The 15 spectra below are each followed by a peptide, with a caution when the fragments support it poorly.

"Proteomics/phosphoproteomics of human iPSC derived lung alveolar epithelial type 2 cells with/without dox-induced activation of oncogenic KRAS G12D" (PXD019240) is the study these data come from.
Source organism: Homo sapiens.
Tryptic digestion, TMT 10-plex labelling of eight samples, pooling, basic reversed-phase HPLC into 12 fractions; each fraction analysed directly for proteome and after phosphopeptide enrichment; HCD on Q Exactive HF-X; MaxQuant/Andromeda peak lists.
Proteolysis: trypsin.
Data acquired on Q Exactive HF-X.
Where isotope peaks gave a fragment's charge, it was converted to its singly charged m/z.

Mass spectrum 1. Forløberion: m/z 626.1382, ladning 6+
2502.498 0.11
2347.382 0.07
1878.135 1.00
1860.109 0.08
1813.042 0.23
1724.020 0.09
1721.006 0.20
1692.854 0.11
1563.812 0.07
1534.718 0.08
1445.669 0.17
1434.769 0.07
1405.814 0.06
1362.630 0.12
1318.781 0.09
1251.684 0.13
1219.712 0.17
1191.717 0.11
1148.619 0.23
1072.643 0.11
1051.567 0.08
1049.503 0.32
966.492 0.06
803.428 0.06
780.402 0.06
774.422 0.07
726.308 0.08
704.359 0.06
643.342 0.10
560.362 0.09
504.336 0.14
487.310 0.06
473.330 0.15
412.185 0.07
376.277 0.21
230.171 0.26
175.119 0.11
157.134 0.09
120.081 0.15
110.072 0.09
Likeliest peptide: [+229.1629]-EFHHGPDPTDTAPGEQAQDVASSPPESSFQK[+229.1629]
Est. probability: 90%
Close rivals: nothing close
Explained intensity: 38% | Taxon: Homo sapiens | Order not shown by the fragments: E1-H3, G5-D7, P8-D10, T11-A12, P13-S23, P25-F29
Peaks accounted for: 110.07 [immonium H]; 120.08 [immonium F]; 230.17 [whole tag]; 376.28 [y1]; 412.19 [internal-PGEQ]; 487.31 [y2-NH3]; 504.34 [y2]; 643.34 [b3]; 780.40 [b4]; 1049.50 [b7]; 1051.57 [y7]; 1148.62 [y8]; 1362.63 [b10]; 1445.67 [b11-H2O]; 1534.72 [b12]

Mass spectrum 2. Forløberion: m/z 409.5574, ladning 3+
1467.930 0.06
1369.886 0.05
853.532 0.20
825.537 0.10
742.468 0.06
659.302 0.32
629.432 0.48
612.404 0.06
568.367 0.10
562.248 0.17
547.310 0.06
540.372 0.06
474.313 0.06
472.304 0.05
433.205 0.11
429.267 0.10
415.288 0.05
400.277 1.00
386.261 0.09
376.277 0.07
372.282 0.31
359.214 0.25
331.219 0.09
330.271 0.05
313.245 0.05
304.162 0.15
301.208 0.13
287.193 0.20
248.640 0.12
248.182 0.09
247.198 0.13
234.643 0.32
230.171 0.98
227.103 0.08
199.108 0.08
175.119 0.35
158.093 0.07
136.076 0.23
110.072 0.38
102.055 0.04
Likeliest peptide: [+229.1629]-GIPAPEEER
Est. probability: 99%
Close rivals: nothing close
Explained intensity: 53% | Taxon: Homo sapiens | Order not shown by the fragments: P3-A4
Peaks accounted for: 102.06 [immonium E]; 158.09 [y1-NH3]; 175.12 [y1]; 230.17 [whole tag]; 287.19 [b1]; 304.16 [y2]; 372.28 [a2]; 400.28 [b2]; 433.21 [y3]; 540.37 [a4]; 562.25 [y4]; 568.37 [b4]; 659.30 [y5]

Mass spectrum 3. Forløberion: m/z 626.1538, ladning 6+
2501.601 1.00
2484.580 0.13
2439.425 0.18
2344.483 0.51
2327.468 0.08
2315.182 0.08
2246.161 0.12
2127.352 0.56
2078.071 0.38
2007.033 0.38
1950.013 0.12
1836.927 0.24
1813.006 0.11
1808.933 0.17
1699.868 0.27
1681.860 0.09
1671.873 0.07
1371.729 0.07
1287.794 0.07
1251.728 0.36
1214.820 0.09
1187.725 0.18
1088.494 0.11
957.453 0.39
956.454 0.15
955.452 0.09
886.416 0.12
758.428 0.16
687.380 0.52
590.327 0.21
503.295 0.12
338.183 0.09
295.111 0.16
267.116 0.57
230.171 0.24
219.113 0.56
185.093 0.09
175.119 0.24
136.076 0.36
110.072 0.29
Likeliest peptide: [+229.1629]-NVLSDSRPAMAPGSSHLGAPASTTTAADATPSGSLAR
Est. probability: 90%
Close rivals: nothing close
Explained intensity: 40% | Taxon: Homo sapiens | Order not shown by the fragments: N1-D5, S6-A11, P12-S15, P20-A21, S22-T30, G33-A36
Peaks accounted for: 110.07 [immonium H]; 175.12 [y1]; 230.17 [whole tag]; 338.18 [internal-SHL]; 503.30 [y5]; 590.33 [y6]; 687.38 [y7]; 758.43 [b5]; 1371.73 [b11]; 1671.87 [a15]; 1681.86 [b15-H2O]; 1699.87 [b15]; 1808.93 [a16]; 1836.93 [b16]; 1950.01 [b17]; 2007.03 [b18]; 2078.07 [b19]; 2246.16 [b21]; 2315.18 [b22-H2O]

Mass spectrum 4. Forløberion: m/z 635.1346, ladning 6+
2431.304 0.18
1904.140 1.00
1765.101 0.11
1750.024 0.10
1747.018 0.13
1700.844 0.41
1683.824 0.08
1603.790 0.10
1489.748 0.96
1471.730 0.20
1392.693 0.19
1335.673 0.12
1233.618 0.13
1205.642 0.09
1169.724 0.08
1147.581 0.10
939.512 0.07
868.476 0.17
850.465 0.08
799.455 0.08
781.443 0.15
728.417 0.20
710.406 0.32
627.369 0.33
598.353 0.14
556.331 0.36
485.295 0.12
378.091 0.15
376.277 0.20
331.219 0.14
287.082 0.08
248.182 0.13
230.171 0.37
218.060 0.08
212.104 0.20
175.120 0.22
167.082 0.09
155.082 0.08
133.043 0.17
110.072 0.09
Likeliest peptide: [+229.1629]-TPGAATASASGAAEDGAC[+57.0215]GC[+57.0215]LPNPGTFEEC[+57.0215]HRK[+229.1629]
Est. probability: 90%
Close rivals: nothing close
Explained intensity: 67% | Taxon: Homo sapiens | Order not shown by the fragments: P2-G3, S8-L21, T26-R32
Peaks accounted for: 110.07 [immonium H]; 133.04 [immonium C(cam)]; 155.08 [internal-PG]; 212.10 [internal-PN]; 218.06 [internal-C[+57.0215]G]; 230.17 [whole tag]; 331.22 [b1]; 376.28 [y1]; 378.09 [internal-C[+57.0215]GC[+57.0215]]; 485.30 [b3]; 556.33 [b4]; 627.37 [b5]; 710.41 [b6-H2O]; 728.42 [b6]; 781.44 [b7-H2O]; 799.46 [b7]; 868.48 [b8-H2O]; 939.51 [b9-H2O]; 1335.67 [y8]; 1392.69 [y9]; 1471.73 [y10-H2O]; 1489.75 [y10]; 1603.79 [y11]; 1683.82 [y12-NH3]; 1700.84 [y12]

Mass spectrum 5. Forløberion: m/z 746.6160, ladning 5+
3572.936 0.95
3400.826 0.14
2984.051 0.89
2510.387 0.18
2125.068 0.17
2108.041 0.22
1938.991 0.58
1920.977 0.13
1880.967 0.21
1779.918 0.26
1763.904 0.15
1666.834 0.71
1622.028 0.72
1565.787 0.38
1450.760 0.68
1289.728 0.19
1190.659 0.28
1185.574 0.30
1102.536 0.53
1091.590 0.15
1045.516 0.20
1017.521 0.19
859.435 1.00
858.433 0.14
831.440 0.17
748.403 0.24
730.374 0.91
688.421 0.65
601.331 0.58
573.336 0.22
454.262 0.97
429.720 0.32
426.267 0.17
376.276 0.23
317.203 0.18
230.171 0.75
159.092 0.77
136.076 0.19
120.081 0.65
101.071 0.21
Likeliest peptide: [+229.1629]-VLAELYVSDREGSDATGDGTK[+229.1629]EK[+229.1629]PFK[+229.1629]
Est. probability: 60%
Close rivals: other (40%)
Peaks accounted for: 120.08 [immonium F]; 136.08 [immonium Y]; 230.17 [whole tag]; 376.28 [y1]; 1045.52 [b18-H2O^2+]; 1622.03 [y8]; 1763.90 [b14]; 2108.04 [b18]; 2510.39 [y17]; 3400.83 [y25]

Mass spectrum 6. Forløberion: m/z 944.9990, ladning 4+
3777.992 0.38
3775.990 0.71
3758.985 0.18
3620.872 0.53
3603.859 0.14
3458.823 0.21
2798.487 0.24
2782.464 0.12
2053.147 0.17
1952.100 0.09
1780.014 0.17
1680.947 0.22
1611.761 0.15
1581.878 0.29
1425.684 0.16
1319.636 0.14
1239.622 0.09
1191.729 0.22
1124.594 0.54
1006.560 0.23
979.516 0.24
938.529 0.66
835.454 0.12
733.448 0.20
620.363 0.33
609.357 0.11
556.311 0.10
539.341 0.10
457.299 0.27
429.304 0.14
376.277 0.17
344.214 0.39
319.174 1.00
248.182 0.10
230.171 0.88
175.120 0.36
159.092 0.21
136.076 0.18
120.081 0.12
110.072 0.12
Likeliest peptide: [+229.1629]-NIYLMDTSGK[+229.1629]VVTATLWGEDADK[+229.1629]FDGSR
Est. probability: 99%
Close rivals: nothing close
Explained intensity: 68% | Taxon: Homo sapiens | Order not shown by the fragments: M5-D6, T7-K10, T13-A14, G18-E19, A21-D22, K23-D25, G26-S27
Peaks accounted for: 120.08 [immonium F]; 136.08 [immonium Y]; 159.09 [immonium W]; 175.12 [y1]; 230.17 [whole tag]; 319.17 [y3]; 344.21 [b1]; 429.30 [a2]; 457.30 [b2]; 620.36 [b3]; 733.45 [b4]; 938.53 [y6]; 979.52 [b6]; 1124.59 [y8]; 1239.62 [y9]; 1425.68 [y11]; 1581.88 [b10]; 1611.76 [y12]; 1680.95 [b11]; 1780.01 [b12]; 1952.10 [b14]; 2053.15 [b15]; 2798.49 [y22]; 3458.82 [b25]

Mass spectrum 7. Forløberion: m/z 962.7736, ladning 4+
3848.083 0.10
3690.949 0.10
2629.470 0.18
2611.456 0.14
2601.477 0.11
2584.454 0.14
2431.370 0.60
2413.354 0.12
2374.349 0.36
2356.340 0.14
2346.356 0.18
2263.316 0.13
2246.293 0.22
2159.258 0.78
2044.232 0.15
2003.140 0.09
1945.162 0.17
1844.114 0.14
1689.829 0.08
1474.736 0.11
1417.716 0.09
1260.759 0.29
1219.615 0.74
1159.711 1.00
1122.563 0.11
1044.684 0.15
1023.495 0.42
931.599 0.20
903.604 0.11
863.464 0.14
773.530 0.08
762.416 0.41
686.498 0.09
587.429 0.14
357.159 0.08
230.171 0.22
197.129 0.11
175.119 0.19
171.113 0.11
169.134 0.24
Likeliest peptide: [+229.1629]-K[+229.1629]VSGTLDTPEK[+229.1629]TVDSQGPTPVC[+57.0215]TPTFLER
Est. probability: 99%
Close rivals: nothing close
Explained intensity: 94% | Taxon: Homo sapiens | Order not shown by the fragments: G4-T5, P9-K11, P18-T19, P24-E28
Peaks accounted for: 169.13 [internal-PV-CO]; 175.12 [y1]; 197.13 [internal-PV]; 230.17 [whole tag]; 357.16 [internal-PVC[+57.0215]]; 587.43 [b1]; 686.50 [b2]; 762.42 [y6]; 773.53 [b3]; 863.46 [y7]; 903.60 [a5]; 931.60 [b5]; 1023.50 [y8]; 1044.68 [b6]; 1122.56 [y9]; 1159.71 [b7]; 1219.62 [y10]; 1260.76 [b8]; 1417.72 [y12]; 1474.74 [y13]; 1689.83 [y15]; 1844.11 [b11]; 1945.16 [b12]; 2044.23 [b13]; 2159.26 [b14]; 2246.29 [b15]; 2346.36 [a16]; 2356.34 [b16-H2O]; 2374.35 [b16]; 2413.35 [b17-H2O]; 2431.37 [b17]; 2601.48 [a19]; 2611.46 [b19-H2O]; 2629.47 [b19]; 3848.08 [prec]

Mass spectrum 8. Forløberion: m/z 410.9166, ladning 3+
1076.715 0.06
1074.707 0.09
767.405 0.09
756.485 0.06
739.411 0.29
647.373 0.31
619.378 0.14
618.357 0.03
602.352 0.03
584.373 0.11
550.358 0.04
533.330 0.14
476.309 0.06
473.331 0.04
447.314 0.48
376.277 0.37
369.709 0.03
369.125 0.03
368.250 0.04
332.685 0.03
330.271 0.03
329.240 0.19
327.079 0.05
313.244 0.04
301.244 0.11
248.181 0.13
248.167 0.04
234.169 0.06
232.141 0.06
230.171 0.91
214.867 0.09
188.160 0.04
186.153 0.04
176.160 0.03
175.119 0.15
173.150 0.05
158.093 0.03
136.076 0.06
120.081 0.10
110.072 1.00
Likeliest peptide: [+229.1629]-VFGNHAK[+229.1629]
Est. probability: 99%
Close rivals: nothing close
Explained intensity: 71% | Taxon: Homo sapiens | Order not shown by the fragments: none
Peaks accounted for: 110.07 [immonium H]; 120.08 [immonium F]; 230.17 [whole tag]; 301.24 [a1]; 329.24 [b1]; 369.71 [y5-NH3^2+]; 376.28 [y1]; 447.31 [y2]; 476.31 [b2]; 533.33 [b3]; 584.37 [y3]; 619.38 [a4]; 647.37 [b4]; 767.41 [b5-NH3]

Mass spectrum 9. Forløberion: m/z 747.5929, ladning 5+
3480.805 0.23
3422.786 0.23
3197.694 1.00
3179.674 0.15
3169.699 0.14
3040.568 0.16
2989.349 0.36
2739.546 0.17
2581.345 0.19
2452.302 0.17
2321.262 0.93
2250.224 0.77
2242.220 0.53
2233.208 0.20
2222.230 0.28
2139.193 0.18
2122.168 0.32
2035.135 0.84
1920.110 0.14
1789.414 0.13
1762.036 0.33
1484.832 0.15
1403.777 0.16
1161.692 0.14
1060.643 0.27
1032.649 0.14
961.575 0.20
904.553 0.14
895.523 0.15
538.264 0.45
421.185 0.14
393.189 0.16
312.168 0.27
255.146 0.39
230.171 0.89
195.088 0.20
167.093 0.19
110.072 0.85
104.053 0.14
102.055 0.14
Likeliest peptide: [+229.1629]-K[+229.1629]TSEGVTNEK[+229.1629]GTDSQAMEEEK[+229.1629]PEGHV
Est. probability: 99%
Close rivals: nothing close
Explained intensity: 73% | Taxon: Homo sapiens | Order not shown by the fragments: K1-E4, N8-K10, G11-T12, P22-E23, H25-V26
Peaks accounted for: 102.06 [immonium E]; 104.05 [immonium M]; 110.07 [immonium H]; 167.09 [internal-GH-CO]; 195.09 [internal-GH]; 230.17 [whole tag]; 255.15 [y2]; 312.17 [y3]; 421.19 [internal-PEGH]; 538.26 [y5]; 895.52 [y6]; 904.55 [b4]; 961.58 [b5]; 1032.65 [a6]; 1060.64 [b6]; 1161.69 [b7]; 1762.04 [b10]; 1920.11 [b12]; 2035.14 [b13]; 2122.17 [b14]; 2222.23 [a15]; 2233.21 [b15-NH3]; 2250.22 [b15]; 2321.26 [b16]; 2452.30 [b17]; 2581.35 [b18]; 3179.67 [b21-NH3]; 3422.79 [b23]

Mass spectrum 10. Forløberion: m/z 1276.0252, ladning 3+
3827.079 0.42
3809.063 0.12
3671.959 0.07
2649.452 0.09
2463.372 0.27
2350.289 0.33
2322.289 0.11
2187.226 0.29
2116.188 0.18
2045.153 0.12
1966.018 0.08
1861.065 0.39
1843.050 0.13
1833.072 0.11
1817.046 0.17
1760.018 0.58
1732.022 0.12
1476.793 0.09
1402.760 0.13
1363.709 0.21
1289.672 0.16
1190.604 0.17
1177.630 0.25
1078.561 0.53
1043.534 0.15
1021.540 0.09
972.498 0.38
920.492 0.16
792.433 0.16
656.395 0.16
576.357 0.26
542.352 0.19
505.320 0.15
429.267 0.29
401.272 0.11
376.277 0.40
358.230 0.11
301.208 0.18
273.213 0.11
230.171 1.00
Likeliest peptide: [+229.1629]-AGALNSNDAFVLK[+229.1629]TPSAAYLWVGTGASEAEK[+229.1629]
Est. probability: 99%
Close rivals: nothing close
Explained intensity: 91% | Taxon: Homo sapiens | Order not shown by the fragments: S6-D8, P15-S16, G25-A26, S27-E28
Peaks accounted for: 230.17 [whole tag]; 273.21 [a1]; 301.21 [b1]; 358.23 [b2]; 376.28 [y1]; 401.27 [a3]; 429.27 [b3]; 505.32 [y2]; 542.35 [b4]; 576.36 [y3]; 656.40 [b5]; 792.43 [y5]; 920.49 [y7]; 972.50 [b8]; 1021.54 [y8]; 1043.53 [b9]; 1078.56 [y9]; 1177.63 [y10]; 1190.60 [b10]; 1289.67 [b11]; 1363.71 [y11]; 1402.76 [b12]; 1476.79 [y12]; 1732.02 [a13]; 1760.02 [b13]; 1833.07 [a14]; 1843.05 [b14-H2O]; 1861.07 [b14]; 1966.02 [y17]; 2045.15 [b16]; 2116.19 [b17]; 2187.23 [b18]; 2322.29 [a19]; 2350.29 [b19]; 2463.37 [b20]; 2649.45 [b21]

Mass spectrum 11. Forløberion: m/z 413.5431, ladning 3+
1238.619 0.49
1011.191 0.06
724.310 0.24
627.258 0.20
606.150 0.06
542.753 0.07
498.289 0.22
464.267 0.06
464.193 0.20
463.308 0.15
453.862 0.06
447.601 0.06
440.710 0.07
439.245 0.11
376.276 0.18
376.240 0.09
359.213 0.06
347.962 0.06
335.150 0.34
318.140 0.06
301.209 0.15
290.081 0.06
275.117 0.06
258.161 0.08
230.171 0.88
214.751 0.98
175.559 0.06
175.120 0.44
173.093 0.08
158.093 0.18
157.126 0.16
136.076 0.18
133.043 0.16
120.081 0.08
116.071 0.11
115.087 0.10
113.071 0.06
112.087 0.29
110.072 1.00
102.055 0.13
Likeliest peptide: [+229.1629]-ERPYEC[+57.0215]R
Est. probability: 99%
Close rivals: nothing close
Explained intensity: 52% | Order not shown by the fragments: none
Peaks accounted for: 102.06 [immonium E]; 112.09 [immonium R-NH3]; 133.04 [immonium C(cam)]; 136.08 [immonium Y]; 158.09 [y1-NH3]; 175.12 [y1]; 230.17 [whole tag]; 258.16 [b2^2+]; 335.15 [y2]; 359.21 [b1]; 440.71 [y6^2+]; 464.19 [y3]; 498.29 [b2-NH3]; 627.26 [y4]; 724.31 [y5]; 1238.62 [prec]

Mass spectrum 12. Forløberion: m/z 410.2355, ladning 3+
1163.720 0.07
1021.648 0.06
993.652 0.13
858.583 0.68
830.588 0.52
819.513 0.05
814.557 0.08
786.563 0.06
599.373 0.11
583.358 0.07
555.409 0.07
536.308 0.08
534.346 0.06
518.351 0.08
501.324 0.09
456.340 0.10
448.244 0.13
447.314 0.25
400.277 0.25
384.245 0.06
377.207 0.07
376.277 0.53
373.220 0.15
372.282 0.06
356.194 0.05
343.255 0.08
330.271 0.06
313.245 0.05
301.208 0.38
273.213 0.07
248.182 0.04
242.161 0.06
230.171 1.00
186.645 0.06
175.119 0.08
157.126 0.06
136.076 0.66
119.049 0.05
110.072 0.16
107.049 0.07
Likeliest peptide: [+229.1629]-M[+15.9949]APTPIPTR
Est. probability: 90%
Close rivals: nothing close
Explained intensity: 24% | Taxon: Homo sapiens | Order not shown by the fragments: P3-T4, P5-I6, P7-T8
Peaks accounted for: 175.12 [y1]; 230.17 [whole tag]; 356.19 [y3-NH3]; 373.22 [y3]; 377.21 [b1]; 384.25 [b2-CH4SO]; 448.24 [b2]; 583.36 [y5]

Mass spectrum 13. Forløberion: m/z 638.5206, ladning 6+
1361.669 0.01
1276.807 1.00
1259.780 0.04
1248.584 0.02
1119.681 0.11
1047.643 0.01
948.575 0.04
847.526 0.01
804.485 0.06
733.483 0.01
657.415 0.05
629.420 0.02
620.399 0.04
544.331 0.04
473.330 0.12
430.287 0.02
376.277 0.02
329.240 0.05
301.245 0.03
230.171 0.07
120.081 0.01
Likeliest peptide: [+229.1629]-EHLGHESDNLLFVQITGK[+229.1629]K[+229.1629]PNFEVGSSR
Est. probability: 60%
Close rivals: [+229.1629]-VTVFSTHFM[+15.9949]DEADILADRK[+229.1629]AVISQGMLK[+229.1629] (10%); other (30%)
More than one peptide fits the precursor and some of the fragments.
Peaks accounted for, taking the likeliest candidate: 120.08 [immonium F]; 230.17 [whole tag]; 1248.58 [b9]; 1361.67 [b10]

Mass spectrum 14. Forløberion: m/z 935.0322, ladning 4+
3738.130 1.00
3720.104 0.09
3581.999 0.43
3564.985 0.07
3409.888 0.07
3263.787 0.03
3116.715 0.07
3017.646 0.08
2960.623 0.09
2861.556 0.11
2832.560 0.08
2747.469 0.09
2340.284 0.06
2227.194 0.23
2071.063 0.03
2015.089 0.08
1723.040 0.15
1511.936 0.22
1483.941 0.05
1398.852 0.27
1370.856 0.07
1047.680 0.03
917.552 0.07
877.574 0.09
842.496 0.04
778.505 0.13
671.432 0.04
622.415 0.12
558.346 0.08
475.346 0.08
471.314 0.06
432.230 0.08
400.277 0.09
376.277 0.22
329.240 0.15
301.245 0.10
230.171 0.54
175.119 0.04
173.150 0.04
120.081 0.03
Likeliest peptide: [+229.1629]-VAASIGNAQK[+229.1629]LPMC[+57.0215]DK[+229.1629]C[+57.0215]GTGIVGVFVK[+229.1629]
Est. probability: 99%
Close rivals: nothing close
Explained intensity: 51% | Taxon: Homo sapiens | Order not shown by the fragments: G6-N7, A8-K10, P12-D15, K16-T19, G23-V24
Peaks accounted for: 120.08 [immonium F]; 230.17 [whole tag]; 301.25 [a1]; 329.24 [b1]; 376.28 [y1]; 400.28 [b2]; 471.31 [b3]; 475.35 [y2]; 558.35 [b4]; 622.42 [y3]; 671.43 [b5]; 778.51 [y5]; 842.50 [b7]; 877.57 [y6]; 1047.68 [y8]; 1370.86 [a10]; 1398.85 [b10]; 1483.94 [a11]; 1511.94 [b11]; 1723.04 [y12]; 2015.09 [b15]; 2747.47 [b20]

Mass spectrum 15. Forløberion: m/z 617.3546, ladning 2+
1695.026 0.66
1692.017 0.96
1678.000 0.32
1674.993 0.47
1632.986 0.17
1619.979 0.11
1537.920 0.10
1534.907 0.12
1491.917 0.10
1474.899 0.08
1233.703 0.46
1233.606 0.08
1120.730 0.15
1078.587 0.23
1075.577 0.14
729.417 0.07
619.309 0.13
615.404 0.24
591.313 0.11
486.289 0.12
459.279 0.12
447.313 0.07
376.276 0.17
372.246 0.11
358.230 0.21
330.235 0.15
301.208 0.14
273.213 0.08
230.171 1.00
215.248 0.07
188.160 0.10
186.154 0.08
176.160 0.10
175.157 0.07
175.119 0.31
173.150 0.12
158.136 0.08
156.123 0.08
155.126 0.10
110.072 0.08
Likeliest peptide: [+229.1629]-AASC[+57.0215]PAAK[+229.1629]
Est. probability: 90%
Close rivals: nothing close
Explained intensity: 32% | Taxon: Homo sapiens | Order not shown by the fragments: P5-A6
Peaks accounted for: 230.17 [whole tag]; 273.21 [a1]; 301.21 [b1]; 372.25 [b2]; 376.28 [y1]; 447.31 [y2]; 459.28 [b3]; 591.31 [a4]; 615.40 [y4]; 619.31 [b4]; 1233.70 [prec]